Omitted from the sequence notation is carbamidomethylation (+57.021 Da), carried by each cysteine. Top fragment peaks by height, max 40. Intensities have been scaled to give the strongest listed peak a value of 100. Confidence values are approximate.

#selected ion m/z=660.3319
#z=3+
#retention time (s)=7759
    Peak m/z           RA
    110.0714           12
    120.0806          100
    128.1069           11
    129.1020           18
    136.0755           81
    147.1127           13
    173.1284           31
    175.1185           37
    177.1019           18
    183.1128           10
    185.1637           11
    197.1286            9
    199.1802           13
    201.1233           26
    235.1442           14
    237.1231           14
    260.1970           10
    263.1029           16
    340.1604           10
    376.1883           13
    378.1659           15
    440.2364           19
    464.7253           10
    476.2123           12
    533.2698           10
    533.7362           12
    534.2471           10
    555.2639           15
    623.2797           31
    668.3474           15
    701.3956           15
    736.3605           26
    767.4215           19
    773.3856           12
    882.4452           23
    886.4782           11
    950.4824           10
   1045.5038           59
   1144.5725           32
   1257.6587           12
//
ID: GFDPNQISVATLLFEGDR [90%]
Modifications: none
Calculated monoisotopic mass: 1977.9796 Da
Matched intensity: 31%
Bonds covered: 5 of 17
From protein: Alkyldihydroxyacetonephosphate synthase, peroxisomal (Agps, Q8C0I1)
Residues: 444-461
Taxon: Mus musculus
Precursor neutral mass: 1977.974 Da
Stretches of unproven order: G1-A10, T11-L12, E15-D17
Ion assignments:
- 120.0806: Imm-F
- 175.1185: y1
- 623.2797: y5
- 736.3605: y6
- 177.1019: a2
- 476.2123: y4
- 773.3856: y14-17^2
- 950.4824: y8
- 340.1604: internal PNQ

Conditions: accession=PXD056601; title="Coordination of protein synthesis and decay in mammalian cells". Biological source: Mus musculus. The protease used was trypsin. Fragmentation: HCD; instrument: Orbitrap Exploris 480.